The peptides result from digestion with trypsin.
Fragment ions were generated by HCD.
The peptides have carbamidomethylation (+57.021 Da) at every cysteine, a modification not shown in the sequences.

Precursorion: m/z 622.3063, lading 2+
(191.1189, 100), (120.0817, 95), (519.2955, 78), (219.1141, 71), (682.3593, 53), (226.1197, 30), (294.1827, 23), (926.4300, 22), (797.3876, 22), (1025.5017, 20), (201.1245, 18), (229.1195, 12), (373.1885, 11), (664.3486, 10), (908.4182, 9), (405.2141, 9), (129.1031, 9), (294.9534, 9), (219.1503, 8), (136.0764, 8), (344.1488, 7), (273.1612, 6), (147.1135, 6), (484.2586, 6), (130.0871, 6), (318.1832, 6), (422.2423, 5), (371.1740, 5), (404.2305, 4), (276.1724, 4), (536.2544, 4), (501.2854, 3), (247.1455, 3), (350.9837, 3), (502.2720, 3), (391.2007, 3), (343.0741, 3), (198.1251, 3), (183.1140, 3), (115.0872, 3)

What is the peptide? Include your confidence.
AFVEN(+0.98)YPQFK
Estimated probability: 99%
Alternatives: none

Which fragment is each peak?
{"y1": 147.1135, "y2": 294.1827, "y3": 422.2423, "y4": 519.2955, "y5": 682.3593, "y6": 797.3876, "y7": 926.4300, "y8": 1025.5017, "b2": 219.1141, "b3": 318.1832, "y1-H2O": 129.1031, "y1-NH3": 130.0871, "y2-H2O": 276.1724, "y3-H2O": 404.2305, "y3-NH3": 405.2141, "y4-H2O": 501.2854, "y4-NH3": 502.2720, "y7-H2O": 908.4182, "a2": 191.1189, "int. PQ-CO": 198.1251, "int. VE-CO": 201.1245, "int. FV-CO": 219.1503, "int. PQ": 226.1197, "int. VE": 229.1195, "int. FV": 247.1455, "int. VEN(+0.98)": 344.1488, "int. PQF": 373.1885, "int. YPQF": 536.2544, "imm F": 120.0817, "imm Y": 136.0764}